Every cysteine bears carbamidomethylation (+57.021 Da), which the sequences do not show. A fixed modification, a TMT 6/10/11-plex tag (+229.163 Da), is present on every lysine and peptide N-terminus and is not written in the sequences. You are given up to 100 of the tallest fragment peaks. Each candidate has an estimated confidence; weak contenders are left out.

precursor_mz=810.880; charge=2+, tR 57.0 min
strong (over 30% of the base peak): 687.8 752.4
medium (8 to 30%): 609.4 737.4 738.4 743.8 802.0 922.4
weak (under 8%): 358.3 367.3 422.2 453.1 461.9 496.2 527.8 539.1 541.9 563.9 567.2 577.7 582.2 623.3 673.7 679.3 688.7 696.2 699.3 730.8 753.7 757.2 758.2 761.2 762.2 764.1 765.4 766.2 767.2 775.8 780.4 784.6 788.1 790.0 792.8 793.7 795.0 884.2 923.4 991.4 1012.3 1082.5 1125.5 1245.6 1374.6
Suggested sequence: HELQANCYEEV 99%
Formula: C66[13C]4H106N17[15N]O24S
Monoisotopic mass: 1619.7453 Da
Bonds covered: 8 of 10
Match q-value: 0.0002
Protein match: Cofilin-1 (Cfl1, P18760)
Taxon: Mus musculus
Neutral mass: 1619.745 Da
Cleavage: one end was not made by the enzyme
Order not shown by the fragments: H1-E2, A5-N6
Assigned peaks: {"y(5)": 699.3, "y(7) +AN": 884.2, "y(8) +Q": 1012.3, "b(2) +HE": 496.2, "b(3) +L": 609.4, "b(4) +Q": 737.4, "b(6) +AN": 922.4, "b(6)(2+)": 461.9, "b(7) +C": 1082.5, "b(7)(2+)": 541.9, "b(8) +Y": 1245.6, "b(8)(2+)": 623.3, "b(9)(2+) +E": 687.8, "b(10)(2+) +E": 752.4, "a(5)": 780.4, "b(10)-NH3(2+) or b(10)-H2O(2+)": 743.8, "precursor-H2O(2+)": 802.0, "b(6) iso1": 923.4}

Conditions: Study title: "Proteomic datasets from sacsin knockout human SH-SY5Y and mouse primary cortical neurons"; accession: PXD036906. Sampled organism(s): Mus musculus. Peptides were generated by digestion with trypsin. Peptides were fragmented with CID. Fragment masses are of low resolution, good to about 0.5 m/z.